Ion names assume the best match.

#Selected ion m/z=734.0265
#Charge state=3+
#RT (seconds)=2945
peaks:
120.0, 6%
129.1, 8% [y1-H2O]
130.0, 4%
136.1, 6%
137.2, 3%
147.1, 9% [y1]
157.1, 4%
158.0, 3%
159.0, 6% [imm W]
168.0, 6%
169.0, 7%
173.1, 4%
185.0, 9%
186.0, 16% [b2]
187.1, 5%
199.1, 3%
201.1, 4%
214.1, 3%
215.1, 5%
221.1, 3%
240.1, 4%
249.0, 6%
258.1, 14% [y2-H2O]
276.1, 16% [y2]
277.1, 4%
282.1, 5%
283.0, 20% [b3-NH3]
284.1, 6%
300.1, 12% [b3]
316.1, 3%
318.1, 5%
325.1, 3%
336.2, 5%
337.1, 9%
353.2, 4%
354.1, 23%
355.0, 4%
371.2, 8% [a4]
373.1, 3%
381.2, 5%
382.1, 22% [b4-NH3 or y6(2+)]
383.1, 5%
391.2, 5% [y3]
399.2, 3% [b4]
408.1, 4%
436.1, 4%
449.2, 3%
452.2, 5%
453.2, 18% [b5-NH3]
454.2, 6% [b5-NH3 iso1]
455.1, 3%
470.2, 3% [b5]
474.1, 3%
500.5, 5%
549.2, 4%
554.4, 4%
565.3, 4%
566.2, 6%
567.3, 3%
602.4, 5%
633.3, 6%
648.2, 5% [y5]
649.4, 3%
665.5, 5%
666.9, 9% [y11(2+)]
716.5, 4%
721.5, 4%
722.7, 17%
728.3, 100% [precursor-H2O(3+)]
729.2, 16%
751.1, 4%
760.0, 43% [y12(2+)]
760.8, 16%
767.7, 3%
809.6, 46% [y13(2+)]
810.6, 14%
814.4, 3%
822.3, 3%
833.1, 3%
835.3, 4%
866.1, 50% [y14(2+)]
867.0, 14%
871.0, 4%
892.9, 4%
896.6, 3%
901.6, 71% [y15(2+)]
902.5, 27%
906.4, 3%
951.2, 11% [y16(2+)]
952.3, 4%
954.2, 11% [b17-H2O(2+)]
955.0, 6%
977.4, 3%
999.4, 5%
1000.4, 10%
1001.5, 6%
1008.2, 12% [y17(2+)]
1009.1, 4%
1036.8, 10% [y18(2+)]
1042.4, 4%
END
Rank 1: QGNVALVWENLRGDEQDEK [secure, 99%]
PTMs: none; Error: +0.9 ppm; Share of listed intensity explained: 56%; Bond coverage: 12 of 18; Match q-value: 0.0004; Species: Saccharomyces cerevisiae

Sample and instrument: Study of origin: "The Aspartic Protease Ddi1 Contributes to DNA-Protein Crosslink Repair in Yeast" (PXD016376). Species: Saccharomyces cerevisiae. Recorded for this sample: material: chromatin fraction. The peptides result from digestion with trypsin. Note that the data were acquired on Orbitrap Fusion with HCD fragmentation. The fragment scans are low resolution (about ±0.5 m/z).